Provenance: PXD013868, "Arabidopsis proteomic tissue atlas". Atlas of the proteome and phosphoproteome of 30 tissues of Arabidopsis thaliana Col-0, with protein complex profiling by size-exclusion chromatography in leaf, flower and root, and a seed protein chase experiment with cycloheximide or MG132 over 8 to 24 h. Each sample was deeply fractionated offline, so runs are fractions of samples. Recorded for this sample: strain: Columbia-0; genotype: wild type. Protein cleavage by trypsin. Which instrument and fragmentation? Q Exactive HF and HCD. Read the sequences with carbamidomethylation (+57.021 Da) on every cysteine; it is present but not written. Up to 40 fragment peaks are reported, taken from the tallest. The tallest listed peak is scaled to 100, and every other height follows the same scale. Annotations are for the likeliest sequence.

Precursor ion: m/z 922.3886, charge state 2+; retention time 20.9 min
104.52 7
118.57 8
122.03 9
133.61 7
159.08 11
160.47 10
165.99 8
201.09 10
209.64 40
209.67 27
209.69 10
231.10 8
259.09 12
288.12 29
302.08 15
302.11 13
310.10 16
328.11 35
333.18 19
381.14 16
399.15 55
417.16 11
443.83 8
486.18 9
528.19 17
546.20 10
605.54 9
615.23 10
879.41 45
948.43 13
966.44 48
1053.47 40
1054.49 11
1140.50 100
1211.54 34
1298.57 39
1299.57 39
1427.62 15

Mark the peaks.
333.18 is y3 +GEK; 879.41 is y9; 966.44 is y10 +S; 1053.47 is y11 +S; 1140.50 is y12 +S; 1211.54 is y13 +A; 1298.57 is y14 +S; 1427.62 is y15 +E; 259.09 is b2 +EE; 417.16 is b4 +SA; 546.20 is b5 +E; 948.43 is y10-H2O; 328.11 is b3-H2O; 399.15 is b4-H2O; 528.19 is b5-H2O; 615.23 is b6-H2O; 231.10 is a2; 159.08 is SA internal; 201.09 is AE internal; 288.12 is ESA internal; 1299.57 is y14 isotope

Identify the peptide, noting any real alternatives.
1. EESAESASSSGTGTTEGEK | 99%

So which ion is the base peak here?
The m/z 1140.50 peak is y12, meaning the last 12 residues (SSSGTGTTEGEK), charge 1+.

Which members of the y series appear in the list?
y3, y9, y10, y11, y12, y13, y14 and y15.

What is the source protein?
Mitochondrial import inner membrane translocase subunit TIM44-2 (TIM44-2, Q5XF06), residues 139 to 157; the same sequence is also encoded elsewhere (other genes: 1).